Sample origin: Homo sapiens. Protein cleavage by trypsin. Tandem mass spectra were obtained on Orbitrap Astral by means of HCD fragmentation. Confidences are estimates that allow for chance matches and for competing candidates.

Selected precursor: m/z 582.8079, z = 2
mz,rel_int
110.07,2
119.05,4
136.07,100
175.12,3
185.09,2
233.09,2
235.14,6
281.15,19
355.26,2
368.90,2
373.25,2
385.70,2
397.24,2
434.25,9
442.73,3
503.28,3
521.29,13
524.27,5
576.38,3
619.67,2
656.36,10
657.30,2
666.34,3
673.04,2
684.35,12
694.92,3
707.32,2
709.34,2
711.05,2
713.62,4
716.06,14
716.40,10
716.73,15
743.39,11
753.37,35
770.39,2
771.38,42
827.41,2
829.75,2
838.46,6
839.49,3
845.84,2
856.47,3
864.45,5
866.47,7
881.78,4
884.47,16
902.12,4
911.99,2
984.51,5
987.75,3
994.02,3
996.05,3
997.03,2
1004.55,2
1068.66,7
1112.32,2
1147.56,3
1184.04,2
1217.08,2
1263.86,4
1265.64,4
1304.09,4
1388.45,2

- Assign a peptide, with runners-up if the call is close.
  [+304.2071]-ESYSIYV (95%)

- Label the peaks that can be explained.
  immonium Y 136.07; y2 281.15; b1 434.25; b2-18 503.28; b2 521.29; a3 656.36; b3-18 666.34; b3 684.35; a4 743.39; b4-18 753.37; b4 771.38; a5 856.47; b5 884.47

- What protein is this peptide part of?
  Histone H2B type 3-B (H2BC26, Q8N257), residues 36 to 42 (other genes whose proteins hold it: 6).

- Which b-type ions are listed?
  b1, b2, b3, b4 and b5.